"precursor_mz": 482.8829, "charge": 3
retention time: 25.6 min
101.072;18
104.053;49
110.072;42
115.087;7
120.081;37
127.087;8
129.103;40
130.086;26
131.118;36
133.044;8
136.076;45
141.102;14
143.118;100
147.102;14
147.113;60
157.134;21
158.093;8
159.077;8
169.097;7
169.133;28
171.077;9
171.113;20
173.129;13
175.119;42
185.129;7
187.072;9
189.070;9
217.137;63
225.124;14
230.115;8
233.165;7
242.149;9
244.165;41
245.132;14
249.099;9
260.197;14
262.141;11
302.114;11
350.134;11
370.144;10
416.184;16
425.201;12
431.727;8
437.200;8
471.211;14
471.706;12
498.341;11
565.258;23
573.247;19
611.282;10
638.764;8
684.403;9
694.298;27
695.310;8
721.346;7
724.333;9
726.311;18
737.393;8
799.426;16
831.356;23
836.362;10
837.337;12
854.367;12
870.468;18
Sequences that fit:
* GLMGEQHEQMMR: 0.99
Molecular formula: C57H95N19O19S3 | Theoretical neutral mass: 1445.6214 Da | Intensity explained: 36% | Cleavages seen: 8 of 11 | Protein: Pentacotripeptide-repeat region of PRORP domain-containing protein (CHLRE_01g068012v5, A0A2K3E8H3) | Measured neutral mass: 1445.627 Da | Stretches of unproven order: G4-Q6
Annotation: 143.118 a2; 104.053 immonium M; 110.072 immonium H; 175.119 y1; 694.298 y5; 565.258 y4; 831.356 y6; 171.113 b2; 573.247 y9^2; 101.072 immonium Q; 416.184 y6^2; 471.211 y7-H2O^2; 471.706 y7-NH3^2; 638.764 y10^2; 695.310 y11^2; 158.093 y1-NH3; 437.200 y3

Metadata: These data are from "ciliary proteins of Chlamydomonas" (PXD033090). The analysed material came from Chlamydomonas reinhardtii. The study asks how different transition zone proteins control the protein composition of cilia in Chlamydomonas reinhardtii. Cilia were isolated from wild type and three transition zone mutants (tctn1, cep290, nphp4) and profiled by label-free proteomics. The sample was digested using trypsin. Recorded with HCD fragmentation (instrument: Q Exactive HF).